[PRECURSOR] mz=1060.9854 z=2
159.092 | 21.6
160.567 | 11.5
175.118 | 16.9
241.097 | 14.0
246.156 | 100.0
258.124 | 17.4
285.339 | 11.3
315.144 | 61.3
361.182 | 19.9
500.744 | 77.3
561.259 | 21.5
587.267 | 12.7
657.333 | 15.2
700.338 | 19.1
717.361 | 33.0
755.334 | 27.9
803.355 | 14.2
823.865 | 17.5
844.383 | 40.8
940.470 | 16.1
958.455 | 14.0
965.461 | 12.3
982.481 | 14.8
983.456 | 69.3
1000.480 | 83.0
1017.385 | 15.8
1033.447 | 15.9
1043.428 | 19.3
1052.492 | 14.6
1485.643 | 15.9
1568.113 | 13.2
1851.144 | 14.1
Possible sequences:
#1 WAGVSGYVEGDPADAERDAR	fairly high, 90%
Chemical formula: C90H133N27O33 | Theoretical neutral mass: 2119.9559 Da | Precursor error: +0.2 ppm | Bonds covered: 7 of 19 | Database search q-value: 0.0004 | Neutral mass: 2119.956 Da
Explained peaks:
175.12,y1
246.16,y2
361.18,y3
717.36,y6
1000.48,y9
258.12,b2
315.14,b3
700.34,y6-17
983.46,y9-17
159.09,imm. W

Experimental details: Sample: Haloferax volcanii. Digestion of the proteins employed trypsin. Mass spectrometer LTQ Orbitrap Velos, fragmentation HCD.